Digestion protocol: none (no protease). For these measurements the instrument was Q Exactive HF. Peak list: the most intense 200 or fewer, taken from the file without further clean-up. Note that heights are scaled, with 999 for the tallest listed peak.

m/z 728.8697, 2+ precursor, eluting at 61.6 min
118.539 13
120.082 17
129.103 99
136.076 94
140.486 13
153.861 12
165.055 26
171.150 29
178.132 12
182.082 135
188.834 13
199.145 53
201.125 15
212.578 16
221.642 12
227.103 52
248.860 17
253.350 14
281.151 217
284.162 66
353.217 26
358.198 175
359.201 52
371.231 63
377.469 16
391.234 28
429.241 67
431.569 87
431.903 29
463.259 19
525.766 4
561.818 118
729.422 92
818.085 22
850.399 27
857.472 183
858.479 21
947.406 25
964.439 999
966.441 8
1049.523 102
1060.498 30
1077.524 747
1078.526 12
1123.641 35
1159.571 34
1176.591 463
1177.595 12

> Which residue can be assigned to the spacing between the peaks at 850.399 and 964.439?
Between the peaks lies a gap of 114.040, matching asparagine (N), for which the residue mass is 114.043.

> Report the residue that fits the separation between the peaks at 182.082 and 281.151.
The spacing of 99.069 matches valine (V), whose residue mass is 99.068.

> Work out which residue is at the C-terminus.
Tyrosine, i.e. Y.

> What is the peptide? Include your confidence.
KVYETDNNIVVY (confidence 99%)

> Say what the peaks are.
  136.08 immonium Y
  171.15 internal VV-CO
  182.08 y1
  199.15 internal VV
  281.15 y2
  391.23 b3
  850.40 b7
  947.41 b8-NH3
  964.44 b8
  1049.52 a9
  1060.50 b9-NH3
  1077.52 b9
  1078.53 b9 iso1
  1159.57 b10-NH3
  1176.59 b10
  1177.60 b10 iso1